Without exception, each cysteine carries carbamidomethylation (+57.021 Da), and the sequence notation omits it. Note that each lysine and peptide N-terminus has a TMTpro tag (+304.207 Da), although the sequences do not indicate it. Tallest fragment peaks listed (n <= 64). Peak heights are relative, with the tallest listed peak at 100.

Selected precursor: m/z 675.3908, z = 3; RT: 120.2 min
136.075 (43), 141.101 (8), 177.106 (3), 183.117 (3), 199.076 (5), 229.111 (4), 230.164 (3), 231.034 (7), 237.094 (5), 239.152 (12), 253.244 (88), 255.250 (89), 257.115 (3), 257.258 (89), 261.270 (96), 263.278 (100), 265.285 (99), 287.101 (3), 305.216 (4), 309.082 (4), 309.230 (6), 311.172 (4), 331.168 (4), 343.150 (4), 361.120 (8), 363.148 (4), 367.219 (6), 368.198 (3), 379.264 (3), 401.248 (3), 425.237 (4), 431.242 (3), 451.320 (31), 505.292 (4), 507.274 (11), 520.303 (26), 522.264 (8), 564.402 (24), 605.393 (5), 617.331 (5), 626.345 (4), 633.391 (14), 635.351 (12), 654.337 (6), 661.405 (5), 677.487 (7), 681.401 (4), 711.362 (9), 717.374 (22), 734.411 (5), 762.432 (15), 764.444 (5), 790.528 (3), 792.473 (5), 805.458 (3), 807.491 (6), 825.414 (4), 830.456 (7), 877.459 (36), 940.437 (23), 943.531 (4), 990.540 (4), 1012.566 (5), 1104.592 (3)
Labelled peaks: 451.320 y1+ +K, 564.402 y2+ +L, 677.487 y3+ +L, 520.303 b2+ +SQ, 633.391 b3+ +I, 762.432 b4+ +E, 877.459 b5+ +D, 990.540 b6+ +L, 1104.592 b7+ +N, 605.393 a3+, 305.216 intact tag
Proposed peptides: {"SQIEDLNENLLK": 0.99}
PTMs: only the fixed ones | Intensity explained: 16% | Bond coverage: 9 of 11 | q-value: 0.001 | Observed mass: 2023.151 Da

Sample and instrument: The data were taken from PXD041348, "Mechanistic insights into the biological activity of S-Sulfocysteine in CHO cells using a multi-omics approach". The sample comes from Cricetulus griseus. Experimental condition: run type: fraction series; strain: CHO-K1 GS; material: cells; extract: tryptic peptides, high pH reversed-phase fraction; fraction: fraction 2. The proteins had been digested by trypsin. For these measurements the instrument was timsTOF Pro.